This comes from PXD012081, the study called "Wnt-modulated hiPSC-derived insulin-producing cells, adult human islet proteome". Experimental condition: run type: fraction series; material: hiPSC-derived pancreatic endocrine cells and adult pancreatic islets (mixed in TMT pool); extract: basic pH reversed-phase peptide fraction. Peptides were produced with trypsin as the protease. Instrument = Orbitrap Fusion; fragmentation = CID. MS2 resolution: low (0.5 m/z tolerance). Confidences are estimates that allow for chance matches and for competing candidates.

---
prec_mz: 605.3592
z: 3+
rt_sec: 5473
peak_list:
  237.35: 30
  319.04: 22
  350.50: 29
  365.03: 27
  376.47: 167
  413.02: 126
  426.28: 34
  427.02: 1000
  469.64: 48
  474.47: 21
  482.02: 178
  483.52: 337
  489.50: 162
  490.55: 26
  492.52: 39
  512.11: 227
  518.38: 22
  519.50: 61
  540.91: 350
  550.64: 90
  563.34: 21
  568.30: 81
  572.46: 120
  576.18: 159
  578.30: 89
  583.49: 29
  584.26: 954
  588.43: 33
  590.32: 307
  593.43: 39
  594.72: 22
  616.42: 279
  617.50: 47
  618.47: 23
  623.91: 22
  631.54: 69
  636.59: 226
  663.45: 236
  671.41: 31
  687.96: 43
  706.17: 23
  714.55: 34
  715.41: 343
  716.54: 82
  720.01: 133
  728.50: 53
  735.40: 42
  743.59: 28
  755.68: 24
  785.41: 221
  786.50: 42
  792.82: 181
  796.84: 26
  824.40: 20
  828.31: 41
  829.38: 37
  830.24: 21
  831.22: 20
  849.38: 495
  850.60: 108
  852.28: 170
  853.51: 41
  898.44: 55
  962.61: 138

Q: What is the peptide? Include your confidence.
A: [+229.1629]-VTGEVHIGGVM[+15.9949]LK[+229.1629], confident, 99%

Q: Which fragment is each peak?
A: y1 = 376.47, b6(2+) = 427.02, y7(2+) = 482.02, b7(2+) = 483.52, y2 = 489.50, y2 M+1 = 490.55, b8(2+) = 512.11, y8(2+) = 550.64, b10(2+) = 590.32, b4 = 616.42, b4 M+1 = 617.50, y3 = 636.59, b11(2+) = 663.45, b5 = 715.41, b5 M+1 = 716.54, b12(2+) = 720.01, y4 = 735.40, y12(2+) = 743.59, y6 = 849.38, y7 = 962.61

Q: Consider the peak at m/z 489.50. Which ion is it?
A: The identity of the m/z 489.50 peak is y2: the last 2 residues (LK), charge 1+.

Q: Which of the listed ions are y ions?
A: y1, y2, y3, y4, y6, y7, y8 and y12.

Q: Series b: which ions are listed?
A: b4, b5, b6, b7, b8, b10, b11 and b12.

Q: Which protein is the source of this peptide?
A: Fermitin family homolog 2 (FERMT2, Q96AC1), residues 35 to 47.